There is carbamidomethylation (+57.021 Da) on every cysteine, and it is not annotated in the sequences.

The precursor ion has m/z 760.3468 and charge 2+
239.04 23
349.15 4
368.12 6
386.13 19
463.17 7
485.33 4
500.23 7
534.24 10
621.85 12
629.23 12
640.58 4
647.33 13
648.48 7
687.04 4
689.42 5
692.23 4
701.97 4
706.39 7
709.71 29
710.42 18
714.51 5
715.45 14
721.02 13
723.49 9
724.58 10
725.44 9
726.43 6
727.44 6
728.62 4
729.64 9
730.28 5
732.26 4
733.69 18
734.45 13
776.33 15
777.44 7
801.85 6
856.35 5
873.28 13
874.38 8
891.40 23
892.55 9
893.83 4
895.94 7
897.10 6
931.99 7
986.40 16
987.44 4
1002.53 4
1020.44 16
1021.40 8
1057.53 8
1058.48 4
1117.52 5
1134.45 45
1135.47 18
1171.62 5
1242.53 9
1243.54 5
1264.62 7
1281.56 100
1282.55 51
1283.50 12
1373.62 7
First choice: THFNEDELANAMK
Reliability: high
Modifications: none
Elemental formula: C64H98N18O23S
Monoisotopic mass: 1518.6773 Da
Share of listed intensity explained: 69%
Backbone bonds with an ion: 12 of 12
Protein match: Rho-GTPase-activating protein RGD2 (RGD2, P43556)
Taxon: Saccharomyces cerevisiae
Neutral mass: 1518.679 Da
Labelled peaks: b2 at 239.04 | y3 at 349.15 | b3-18 at 368.12 | b3 at 386.13 | y4 at 463.17 | b4 at 500.23 | y5 at 534.24 | b11^2 at 621.85 | b5 at 629.23 | y6 at 647.33 | y6 isotope at 648.48 | y12^2 at 709.71 | y7 at 776.33 | y7 isotope at 777.44 | b7-17 at 856.35 | b7 at 873.28 | y8 at 891.40 | y8 isotope at 892.55 | b8 at 986.40 | b8 isotope at 987.44 | y9-18 at 1002.53 | y9 at 1020.44 | y9 isotope at 1021.40 | b9 at 1057.53 | b9 isotope at 1058.48 | y10-17 at 1117.52 | y10 at 1134.45 | y10 isotope at 1135.47 | b11 at 1242.53 | b11 isotope at 1243.54 | y11 at 1281.56 | y11 isotope at 1282.55 | b12 at 1373.62

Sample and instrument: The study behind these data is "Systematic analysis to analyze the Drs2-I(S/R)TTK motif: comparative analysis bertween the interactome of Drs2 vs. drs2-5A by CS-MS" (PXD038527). The sample derives from Saccharomyces cerevisiae. The study examines which proteins bind the ISTTK motif in the N-terminal tail of the yeast flippase Drs2. GFP pull-downs after in vivo DSSO crosslinking compare the interactome of Drs2-GFP with that of the drs2-5A-GFP mutant (ISTTK replaced by AAAAA). Conditions of this sample: material: cells; treatment: DSSO crosslinking 2.5 mM; extract: GFP-Trap pull-down. The digestion used trypsin. The spectra come from LTQ Orbitrap Velos, and fragmentation was by CID. Fragment m/z values are accurate only to about 0.5.